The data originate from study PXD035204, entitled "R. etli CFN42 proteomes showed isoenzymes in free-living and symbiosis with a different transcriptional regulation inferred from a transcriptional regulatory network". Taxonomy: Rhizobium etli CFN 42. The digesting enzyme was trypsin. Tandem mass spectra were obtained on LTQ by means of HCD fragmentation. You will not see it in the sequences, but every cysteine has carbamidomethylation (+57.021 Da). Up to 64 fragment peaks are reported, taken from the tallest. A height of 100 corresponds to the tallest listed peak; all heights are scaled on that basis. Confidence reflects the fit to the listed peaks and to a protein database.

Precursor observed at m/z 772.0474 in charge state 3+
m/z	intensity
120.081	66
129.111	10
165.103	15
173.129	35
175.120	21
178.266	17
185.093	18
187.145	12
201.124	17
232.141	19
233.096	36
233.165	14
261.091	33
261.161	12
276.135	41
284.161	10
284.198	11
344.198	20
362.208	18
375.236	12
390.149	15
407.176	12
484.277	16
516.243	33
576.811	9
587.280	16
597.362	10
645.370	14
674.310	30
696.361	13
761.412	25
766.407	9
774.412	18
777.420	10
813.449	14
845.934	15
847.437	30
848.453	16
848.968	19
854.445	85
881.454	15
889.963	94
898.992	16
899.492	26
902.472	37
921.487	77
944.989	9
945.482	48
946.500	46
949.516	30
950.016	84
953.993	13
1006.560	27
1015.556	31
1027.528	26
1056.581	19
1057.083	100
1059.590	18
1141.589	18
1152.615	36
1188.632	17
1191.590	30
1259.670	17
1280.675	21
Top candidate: EMFQAGELQQHLQENGVTVR [secure, 99%]
Modifications: none; Molecular formula: C98H156N30O33S; Calculated monoisotopic mass: 2313.1172 Da; Precursor error: +1.4 ppm; Share of listed intensity explained: 47%; Cleavages seen: 13 of 19; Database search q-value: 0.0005; Source protein: Glutaredoxin (grlA, Q2K7V2); Species: Rhizobium etli; Residues whose order the peaks leave open: E1-M2, G6-E7, L8-Q9, N15-V17, T18-V19
Explained peaks: 120.08 = F immonium, 173.13 = internal VT-CO, 175.12 = y1, 201.12 = internal VT, 233.10 = a2, 261.09 = b2, 276.14 = internal FQ, 375.24 = y3, 390.15 = b3-H2O, 407.18 = internal MFQ, 576.81 = y10++, 645.37 = y6, 696.36 = y12-NH3++, 761.41 = y13++, 774.41 = y7, 845.93 = y15-NH3++, 854.45 = y15++, 881.45 = y16-NH3++, 889.96 = y16++, 902.47 = y8, 944.99 = y17-H2O++, 945.48 = y17-NH3++, 953.99 = y17++, 1015.56 = y9, 1027.53 = y18++, 1152.62 = y10, 1280.68 = y11